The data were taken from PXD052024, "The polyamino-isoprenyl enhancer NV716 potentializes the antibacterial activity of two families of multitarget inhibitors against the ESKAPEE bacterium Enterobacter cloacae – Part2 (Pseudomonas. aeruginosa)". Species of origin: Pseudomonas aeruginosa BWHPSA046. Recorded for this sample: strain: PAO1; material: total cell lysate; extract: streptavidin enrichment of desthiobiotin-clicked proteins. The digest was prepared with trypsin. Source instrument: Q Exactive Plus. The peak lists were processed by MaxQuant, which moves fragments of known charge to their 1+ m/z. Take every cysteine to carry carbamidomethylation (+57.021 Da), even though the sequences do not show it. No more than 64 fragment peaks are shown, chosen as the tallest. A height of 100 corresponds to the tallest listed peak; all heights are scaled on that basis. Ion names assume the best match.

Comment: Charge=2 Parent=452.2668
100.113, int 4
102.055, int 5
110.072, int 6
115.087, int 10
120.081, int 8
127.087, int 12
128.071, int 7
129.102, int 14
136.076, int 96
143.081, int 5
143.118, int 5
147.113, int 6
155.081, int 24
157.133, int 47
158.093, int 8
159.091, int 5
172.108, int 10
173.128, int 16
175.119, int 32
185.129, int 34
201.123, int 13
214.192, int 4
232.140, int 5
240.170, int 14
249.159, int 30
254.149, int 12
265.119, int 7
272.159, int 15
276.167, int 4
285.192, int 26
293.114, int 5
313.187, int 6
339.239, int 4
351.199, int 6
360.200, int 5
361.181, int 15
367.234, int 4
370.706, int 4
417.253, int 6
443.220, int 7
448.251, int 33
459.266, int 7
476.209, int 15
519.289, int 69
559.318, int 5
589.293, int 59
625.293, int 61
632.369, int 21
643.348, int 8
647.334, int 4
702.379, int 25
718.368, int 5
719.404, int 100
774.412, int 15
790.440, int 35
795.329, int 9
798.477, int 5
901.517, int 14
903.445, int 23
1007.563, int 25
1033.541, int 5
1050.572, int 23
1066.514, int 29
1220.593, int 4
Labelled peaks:
- y1 +R, 175.119
- y4 +SVS, 448.251
- y5 +A, 519.289
- y6 +L, 632.369
- y7 +S, 719.404
- y8 +A, 790.440
- b2 +LA, 185.129
- b3 +S, 272.159
- y1-NH3, 158.093
- y7-NH3, 702.379
- y7-H2O^2, 351.199
- b3-H2O, 254.149
- b4-H2O, 367.234
- a2, 157.133
Proposed peptide: LASLASVSR
Confidence: high
PTMs: none
Chemical formula: C38H70N12O13
Calculated mass: 902.5185 Da
Precursor mass error: +0.6 ppm
Explained intensity: 38%
Bonds covered: 6 of 8
Source protein: Murein tetrapeptide carboxypeptidase (PA5198, Q9HTZ1)
Location: 155-163
Species: Pseudomonas aeruginosa
Measured neutral mass: 902.519 Da
Order taken from the database: S6-S8